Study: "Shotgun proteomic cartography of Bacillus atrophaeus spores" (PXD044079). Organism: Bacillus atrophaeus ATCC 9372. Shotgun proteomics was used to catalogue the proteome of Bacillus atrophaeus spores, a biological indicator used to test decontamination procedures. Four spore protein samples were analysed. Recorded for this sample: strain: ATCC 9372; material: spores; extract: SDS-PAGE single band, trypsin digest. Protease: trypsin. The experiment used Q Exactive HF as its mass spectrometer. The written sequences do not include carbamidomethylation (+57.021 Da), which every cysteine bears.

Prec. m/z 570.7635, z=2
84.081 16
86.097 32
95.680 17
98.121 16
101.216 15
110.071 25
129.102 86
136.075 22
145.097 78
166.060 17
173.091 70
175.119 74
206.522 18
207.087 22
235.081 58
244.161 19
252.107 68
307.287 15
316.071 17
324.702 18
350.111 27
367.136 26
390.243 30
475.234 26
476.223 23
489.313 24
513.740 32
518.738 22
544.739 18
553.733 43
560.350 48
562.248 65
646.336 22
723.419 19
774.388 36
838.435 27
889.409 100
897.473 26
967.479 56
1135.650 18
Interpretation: NHDQGLWDR 0.99
Calculated monoisotopic mass: 1139.5108 Da; Share of listed intensity explained: 42%; Bonds covered: 6 of 8; Protein's organism: Bacillus atrophaeus; Residues whose order the peaks leave open: G5-L6, W7-D8
Peak labels: {"immonium L/I": 86.097, "immonium H": 110.071, "y1": 175.119, "b2-NH3": 235.081, "b2": 252.107, "b3-NH3": 350.111, "b3": 367.136, "y3": 476.223, "y8^2+": 513.740, "precursor-NH3^2+": 562.248, "y5": 646.336, "y6": 774.388, "y7": 889.409}